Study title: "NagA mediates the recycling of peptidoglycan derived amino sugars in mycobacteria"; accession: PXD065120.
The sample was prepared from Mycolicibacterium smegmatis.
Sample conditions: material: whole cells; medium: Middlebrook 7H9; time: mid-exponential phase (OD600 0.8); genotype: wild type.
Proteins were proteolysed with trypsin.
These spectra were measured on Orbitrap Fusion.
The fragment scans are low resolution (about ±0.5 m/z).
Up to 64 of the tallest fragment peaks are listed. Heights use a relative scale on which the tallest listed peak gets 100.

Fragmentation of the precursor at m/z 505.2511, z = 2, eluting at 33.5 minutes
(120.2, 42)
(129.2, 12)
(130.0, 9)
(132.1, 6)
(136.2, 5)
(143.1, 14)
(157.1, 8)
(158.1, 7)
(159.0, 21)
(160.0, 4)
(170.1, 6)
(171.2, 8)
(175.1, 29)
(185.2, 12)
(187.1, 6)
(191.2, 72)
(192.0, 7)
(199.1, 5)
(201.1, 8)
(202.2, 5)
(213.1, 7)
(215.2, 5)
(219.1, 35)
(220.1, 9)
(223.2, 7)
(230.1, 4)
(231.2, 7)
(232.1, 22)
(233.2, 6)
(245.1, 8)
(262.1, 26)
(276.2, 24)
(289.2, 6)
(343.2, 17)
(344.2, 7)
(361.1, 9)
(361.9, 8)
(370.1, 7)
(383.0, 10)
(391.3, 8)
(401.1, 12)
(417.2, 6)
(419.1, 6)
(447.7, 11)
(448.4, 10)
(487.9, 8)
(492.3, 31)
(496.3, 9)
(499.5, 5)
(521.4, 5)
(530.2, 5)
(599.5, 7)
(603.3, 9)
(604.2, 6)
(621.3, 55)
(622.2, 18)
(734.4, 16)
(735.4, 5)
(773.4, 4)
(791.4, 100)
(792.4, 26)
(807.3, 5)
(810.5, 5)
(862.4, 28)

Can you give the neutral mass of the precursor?
1008.488 Da. Working: subtract the proton mass 1.00728 from the m/z, then multiply by 2.

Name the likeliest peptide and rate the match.
FAGLETESR 99%

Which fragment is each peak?
157.1: y(1)-18
175.1: y(1)
191.2: a(2)
201.1: b(2)-18
219.1: b(2)
245.1: y(2)-17
262.1: y(2)
276.2: b(3)
391.3: y(3)
492.3: y(4)
496.3: parent-18^2
603.3: y(5)-18
621.3: y(5)
622.2: y(5) M+1
734.4: y(6)
735.4: y(6) M+1
773.4: y(7)-18
791.4: y(7)
792.4: y(7) M+1
862.4: y(8)

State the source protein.
NADH-fmn oxidoreductase (MSMEG_0415, A0QPJ0), residues 95 to 103.

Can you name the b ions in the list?
b2 and b3.

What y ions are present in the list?
y1, y2, y3, y4, y5, y6, y7 and y8.

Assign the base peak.
Ion y(7) is the peak at m/z 791.4: the last 7 residues (GLETESR), charge 1+.